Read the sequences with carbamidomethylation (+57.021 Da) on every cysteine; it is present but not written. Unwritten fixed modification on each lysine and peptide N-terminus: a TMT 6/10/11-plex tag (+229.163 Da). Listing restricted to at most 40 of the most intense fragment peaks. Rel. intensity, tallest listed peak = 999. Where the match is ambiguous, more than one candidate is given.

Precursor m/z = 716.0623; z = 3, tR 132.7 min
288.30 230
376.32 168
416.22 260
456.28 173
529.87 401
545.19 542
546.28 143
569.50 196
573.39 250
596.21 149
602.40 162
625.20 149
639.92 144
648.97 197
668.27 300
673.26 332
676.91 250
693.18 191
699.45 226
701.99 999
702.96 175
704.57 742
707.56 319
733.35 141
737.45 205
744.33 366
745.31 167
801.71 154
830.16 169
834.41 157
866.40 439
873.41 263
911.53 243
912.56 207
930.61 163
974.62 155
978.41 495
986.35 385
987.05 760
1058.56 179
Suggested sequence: ILIVDQFSQEAQEQIR
Est. probability: 0.99
Other contenders: nothing close
Modified residues: only the fixed ones | Elemental formula: C92[13C]4H157N24[15N]O30 | Error: +0.8 ppm | Explained intensity: 50% | Source protein: Phosphoglycerate dehydrogenase (PAPYR_6384, A0ABQ8UHT1) | Location: 27-42 | Organism: Paratrimastix pyriformis | Neutral mass: 2145.165 Da
Annotation:
288.30 230 unassigned
376.32 168 unassigned
416.22 260 y3
456.28 173 b2
529.87 401 b7++
545.19 542 y4
546.28 143 y4 M+1
569.50 196 b3
573.39 250 b8++
596.21 149 unassigned
602.40 162 unassigned
625.20 149 unassigned
639.92 144 unassigned
648.97 197 unassigned
668.27 300 unassigned
673.26 332 y5
676.91 250 unassigned
693.18 191 unassigned
699.45 226 unassigned
701.99 999 b10++
702.96 175 unassigned
704.57 742 unassigned
707.56 319 unassigned
733.35 141 unassigned
737.45 205 b11++
744.33 366 y6
745.31 167 y6 M+1
801.71 154 b12++
830.16 169 unassigned
834.41 157 unassigned
866.40 439 b13++
873.41 263 y7
911.53 243 b6
912.56 207 unassigned
930.61 163 unassigned
974.62 155 unassigned
978.41 495 unassigned
986.35 385 b15++
987.05 760 unassigned
1058.56 179 b7

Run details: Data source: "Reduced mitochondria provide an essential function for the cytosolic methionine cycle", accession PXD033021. The sample was prepared from Paratrimastix pyriformis. Conditions of this sample: material: cells; tmt channels: differential centrifugation subcellular fractions (LOPIT). The protease here was trypsin. These are CID spectra acquired on Orbitrap Fusion. Expect fragment mass errors of up to 0.5 m/z.